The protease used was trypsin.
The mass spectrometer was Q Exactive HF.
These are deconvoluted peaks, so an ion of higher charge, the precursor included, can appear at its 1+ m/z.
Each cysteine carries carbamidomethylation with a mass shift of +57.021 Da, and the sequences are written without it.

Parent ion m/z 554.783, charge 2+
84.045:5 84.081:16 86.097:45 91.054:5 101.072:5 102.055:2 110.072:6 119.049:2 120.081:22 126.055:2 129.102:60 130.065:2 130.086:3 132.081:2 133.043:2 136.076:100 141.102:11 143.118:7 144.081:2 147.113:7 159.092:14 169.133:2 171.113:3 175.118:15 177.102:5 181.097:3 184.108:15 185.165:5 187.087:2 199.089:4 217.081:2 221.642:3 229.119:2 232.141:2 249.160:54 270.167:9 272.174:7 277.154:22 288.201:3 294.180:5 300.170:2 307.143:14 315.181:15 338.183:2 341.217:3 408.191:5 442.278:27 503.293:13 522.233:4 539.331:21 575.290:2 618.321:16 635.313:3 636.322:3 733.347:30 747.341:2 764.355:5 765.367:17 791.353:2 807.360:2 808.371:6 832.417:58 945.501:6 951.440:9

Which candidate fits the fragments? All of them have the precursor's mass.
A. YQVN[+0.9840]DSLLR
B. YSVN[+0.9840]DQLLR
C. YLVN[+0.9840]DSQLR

YLVN[+0.9840]DSQLR, labeled C. For the b and y ions, the match counts are 3 for A, 3 for B and 8 for C.

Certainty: high, 99%
Explained peaks: 136.076 imm. Y; 832.417 y7; 249.160 a2; 86.097 imm. L/I; 733.347 y6; 277.154 b2; 618.321 y5; 175.118 y1; 503.293 y4; 945.501 y8; 84.045 imm. Q-NH3; 101.072 imm. Q; 288.201 y2